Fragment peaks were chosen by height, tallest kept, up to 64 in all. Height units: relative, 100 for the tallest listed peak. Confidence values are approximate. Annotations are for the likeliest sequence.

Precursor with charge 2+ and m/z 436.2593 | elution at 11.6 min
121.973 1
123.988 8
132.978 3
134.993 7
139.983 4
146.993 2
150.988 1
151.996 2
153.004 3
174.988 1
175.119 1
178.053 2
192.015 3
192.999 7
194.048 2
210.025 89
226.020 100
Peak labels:
* 175.119 = y1
Best match: RGDAVVVR (prob. 50%)
Precursor neutral mass: 870.504 Da

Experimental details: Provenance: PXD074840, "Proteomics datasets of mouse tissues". In terms of species, the sample is from Mus musculus. Sample details: strain: C57BL/6N; sex: male and female mixed in TMT set. The digest was prepared with trypsin. Spectra were acquired by HCD fragmentation; the instrument was Orbitrap Exploris 240.